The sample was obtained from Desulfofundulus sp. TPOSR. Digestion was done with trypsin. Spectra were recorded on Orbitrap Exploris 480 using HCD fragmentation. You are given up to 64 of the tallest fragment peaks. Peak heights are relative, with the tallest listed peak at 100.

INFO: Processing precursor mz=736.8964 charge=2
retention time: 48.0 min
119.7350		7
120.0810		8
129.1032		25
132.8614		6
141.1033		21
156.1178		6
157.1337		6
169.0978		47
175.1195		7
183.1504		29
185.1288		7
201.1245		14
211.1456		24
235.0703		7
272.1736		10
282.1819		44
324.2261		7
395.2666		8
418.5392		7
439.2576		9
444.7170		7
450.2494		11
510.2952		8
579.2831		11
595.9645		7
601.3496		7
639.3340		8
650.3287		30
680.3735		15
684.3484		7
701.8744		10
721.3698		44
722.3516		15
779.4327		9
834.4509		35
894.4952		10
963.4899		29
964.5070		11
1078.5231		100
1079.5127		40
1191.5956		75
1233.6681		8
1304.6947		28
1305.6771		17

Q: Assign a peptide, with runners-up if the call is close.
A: APIIDELAAEFAGR - firm

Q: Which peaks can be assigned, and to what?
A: {"175.1195": "y1", "450.2494": "y4", "579.2831": "y5", "650.3287": "y6", "721.3698": "y7", "834.4509": "y8", "963.4899": "y9", "1078.5231": "y10", "1191.5956": "y11", "1304.6947": "y12", "169.0978": "b2", "282.1819": "b3", "395.2666": "b4", "510.2952": "b5", "639.3340": "b6", "894.4952": "b9", "141.1033": "a2", "157.1337": "int LA-CO", "183.1504": "int PI-CO", "185.1288": "int LA", "211.1456": "int PI", "439.2576": "int PIID", "120.0810": "immonium F"}